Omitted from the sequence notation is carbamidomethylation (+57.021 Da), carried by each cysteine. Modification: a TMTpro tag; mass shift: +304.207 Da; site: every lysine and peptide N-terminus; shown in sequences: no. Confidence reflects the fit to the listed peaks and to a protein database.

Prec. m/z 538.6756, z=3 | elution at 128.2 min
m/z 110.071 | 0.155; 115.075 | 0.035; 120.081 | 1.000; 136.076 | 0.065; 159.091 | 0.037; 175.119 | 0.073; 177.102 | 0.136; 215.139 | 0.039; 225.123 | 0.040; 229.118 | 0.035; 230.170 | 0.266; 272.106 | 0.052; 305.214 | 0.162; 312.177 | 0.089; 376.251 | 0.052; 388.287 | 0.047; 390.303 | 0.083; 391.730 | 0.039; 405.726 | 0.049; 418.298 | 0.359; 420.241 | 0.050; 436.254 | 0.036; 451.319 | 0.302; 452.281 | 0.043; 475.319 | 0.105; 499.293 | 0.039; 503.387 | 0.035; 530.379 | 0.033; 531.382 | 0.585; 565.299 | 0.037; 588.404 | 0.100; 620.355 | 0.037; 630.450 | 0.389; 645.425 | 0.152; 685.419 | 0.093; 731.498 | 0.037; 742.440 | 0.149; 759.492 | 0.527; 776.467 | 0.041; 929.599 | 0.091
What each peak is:
- y1, 451.319
- y3, 685.419
- y4, 742.440
- b1, 418.298
- b2, 531.382
- b3, 630.450
- b4, 759.492
- b6, 929.599
- a1, 390.303
- a2, 503.387
- a4, 731.498
- VE internal, 229.118
- immonium F, 120.081
- intact tag, 305.214
What it could be:
1. LLVELGFSK, probability 0.99
Modified residues: only the fixed ones; Formula: C64[13C]14H130N12[15N]4O19; Monoisotopic mass: 1613.0049 Da; Intensity explained: 68%; Bond coverage: 7 of 8; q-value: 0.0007; Protein: Ribonucleoside-diphosphate reductase subunit M2 B (RRM2B, Q7LG56); Position in protein: 293-301; Order not shown by the fragments: F7-S8

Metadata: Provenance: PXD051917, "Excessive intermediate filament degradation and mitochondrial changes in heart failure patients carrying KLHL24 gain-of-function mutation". The sample under study is from Homo sapiens. Proteins were digested with trypsin. Fragmentation by HCD; spectra measured on Orbitrap Exploris 480.